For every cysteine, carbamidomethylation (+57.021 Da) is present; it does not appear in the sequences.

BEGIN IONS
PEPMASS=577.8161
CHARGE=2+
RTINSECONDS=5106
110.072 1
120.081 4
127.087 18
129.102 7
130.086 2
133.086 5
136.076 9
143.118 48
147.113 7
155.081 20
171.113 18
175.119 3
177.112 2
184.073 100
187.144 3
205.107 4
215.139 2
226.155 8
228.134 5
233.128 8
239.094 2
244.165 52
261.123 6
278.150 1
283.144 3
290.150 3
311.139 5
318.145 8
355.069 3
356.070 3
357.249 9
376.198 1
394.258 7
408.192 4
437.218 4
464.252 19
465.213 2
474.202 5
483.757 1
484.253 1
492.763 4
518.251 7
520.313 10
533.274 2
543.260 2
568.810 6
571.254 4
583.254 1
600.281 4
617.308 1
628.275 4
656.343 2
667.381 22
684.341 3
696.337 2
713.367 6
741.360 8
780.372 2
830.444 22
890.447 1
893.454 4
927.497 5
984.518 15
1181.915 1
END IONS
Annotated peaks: 147.11 y1, 244.17 y2, 357.25 y3, 520.31 y4, 667.38 y5, 830.44 y6, 927.50 y7, 464.25 y7^2, 984.52 y8, 492.76 y8^2, 171.11 b2, 228.13 b3, 129.10 y1-H2O, 130.09 y1-NH3, 226.16 y2-H2O, 484.25 y8-NH3^2, 617.31 b6-H2O, 780.37 b7-H2O, 893.45 b8-H2O, 143.12 a2, 568.81 precursor-H2O^2, 127.09 int GP-CO, 155.08 int GP, 233.13 int PY-CO, 261.12 int PY, 283.14 int YF-CO, 311.14 int YF, 318.15 int GPY, 408.19 int PYF, 465.21 int GPYF, 474.20 int YFY, 571.25 int PYFY, 684.34 int PYFYL, 120.08 F immonium, 136.08 Y immonium
Top candidate: GLGPYFYLPK
Confidence: 0.99
Could also be: n/a
Mods: none; Bonds covered: 8 of 9; Residues the ladder does not order: G1-L2

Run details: Material from Phaffia rhodozyma was analysed. Sample conditions: strain: CBS 6938; material: cells; time: 12 h culture; extract: K-ε-GG ubiquitin remnant peptide enrichment. Enzymatic digestion was performed using trypsin. Fragmentation by HCD; spectra measured on Q Exactive HF-X.